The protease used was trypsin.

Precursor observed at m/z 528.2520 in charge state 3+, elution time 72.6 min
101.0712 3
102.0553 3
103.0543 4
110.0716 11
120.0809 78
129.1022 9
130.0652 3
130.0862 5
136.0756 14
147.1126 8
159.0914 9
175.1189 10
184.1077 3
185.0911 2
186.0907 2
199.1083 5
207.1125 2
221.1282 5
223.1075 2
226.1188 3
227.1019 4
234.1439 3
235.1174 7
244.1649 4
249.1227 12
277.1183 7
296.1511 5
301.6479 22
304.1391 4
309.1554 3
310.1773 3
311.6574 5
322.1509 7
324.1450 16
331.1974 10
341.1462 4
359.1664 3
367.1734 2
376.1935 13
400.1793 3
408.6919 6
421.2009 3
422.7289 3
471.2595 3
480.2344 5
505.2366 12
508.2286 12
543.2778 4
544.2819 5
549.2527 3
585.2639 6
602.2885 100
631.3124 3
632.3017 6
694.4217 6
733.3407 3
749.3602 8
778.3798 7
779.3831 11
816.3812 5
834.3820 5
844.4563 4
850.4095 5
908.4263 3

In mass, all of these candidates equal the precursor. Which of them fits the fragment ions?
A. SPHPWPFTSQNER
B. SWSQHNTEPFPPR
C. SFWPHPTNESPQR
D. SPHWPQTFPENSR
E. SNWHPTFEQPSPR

Choice D (SPHWPQTFPENSR). Matching the b and y ions to the spectrum gives 4 for A, 1 for B, 1 for C, 13 for D and 1 for E.

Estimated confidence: 0.99
Peak identities:
y1+ +R: 175.1189
y3+ +NS: 376.1935
y4+ +E: 505.2366
y5+ +P: 602.2885
y5++: 301.6479
y6+ +F: 749.3602
y7+ +T: 850.4095
y10+++ +WPQ: 421.2009
b2+ +SP: 185.0911
b3+ +H: 322.1509
b4+ +W: 508.2286
b6+ +PQ: 733.3407
b6++: 367.1734
b7+ +T: 834.3820
y3-NH3+: 359.1664
y5-NH3+: 585.2639
b3-H2O+: 304.1391
b7-H2O+: 816.3812
b7-H2O++: 408.6919
a4+: 480.2344
internal PE-CO: 199.1083
internal TF-CO: 221.1282
internal PQ: 226.1188
internal PE: 227.1019
internal PH: 235.1174
internal TF: 249.1227
internal HW-CO: 296.1511
internal HW: 324.1450
internal PEN: 341.1462
internal HWPQ: 549.2527
Imm-Q: 101.0712
Imm-E: 102.0553
Imm-H: 110.0716
Imm-F: 120.0809
Imm-W: 159.0914